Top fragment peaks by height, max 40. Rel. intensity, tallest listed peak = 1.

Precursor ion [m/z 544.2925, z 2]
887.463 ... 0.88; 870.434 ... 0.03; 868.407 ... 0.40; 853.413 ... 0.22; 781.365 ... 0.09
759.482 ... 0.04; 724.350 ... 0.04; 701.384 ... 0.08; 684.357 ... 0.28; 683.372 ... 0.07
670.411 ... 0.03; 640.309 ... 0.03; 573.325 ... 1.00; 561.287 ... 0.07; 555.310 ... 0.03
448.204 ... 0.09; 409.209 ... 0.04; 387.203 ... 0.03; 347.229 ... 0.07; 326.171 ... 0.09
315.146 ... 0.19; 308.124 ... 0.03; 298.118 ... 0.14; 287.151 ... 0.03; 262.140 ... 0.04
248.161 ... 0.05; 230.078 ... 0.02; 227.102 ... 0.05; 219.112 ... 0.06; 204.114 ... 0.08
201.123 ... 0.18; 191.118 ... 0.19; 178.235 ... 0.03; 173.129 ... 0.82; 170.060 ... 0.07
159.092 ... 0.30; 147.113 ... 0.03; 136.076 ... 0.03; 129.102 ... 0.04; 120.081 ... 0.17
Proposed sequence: TVWQPEVTK, 99%
Modifications: none
Intensity explained: 69%
Protein's organism: Trichoplusia ni
Peaks accounted for:
y1-H2O	129.102
y1	147.113
imm. W	159.092
a2	173.129
b2	201.123
internal PE	227.102
y2	248.161
internal WQ-CO	287.151
internal WQ	315.146
internal PEV	326.171
y3	347.229
b3	387.203
y5-H2O	555.310
y5	573.325
y6-H2O	683.372
y6-NH3	684.357
y6	701.384
y7-NH3	870.434
y7	887.463

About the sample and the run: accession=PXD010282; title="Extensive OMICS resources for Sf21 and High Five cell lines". Species listed for the study: Spodoptera frugiperda and Trichoplusia ni. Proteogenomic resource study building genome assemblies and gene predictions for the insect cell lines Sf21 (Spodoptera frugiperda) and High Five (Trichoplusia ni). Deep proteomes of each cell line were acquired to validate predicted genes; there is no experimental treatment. Recorded for this sample: strain: High Five; material: cells; extract: tryptic peptides, high pH reversed-phase prefractionated; method: MaxQuant Andromeda peak list, HCD FTMS. Peptides were generated by digestion with trypsin. Where isotope peaks gave a fragment's charge, it was converted to its singly charged m/z.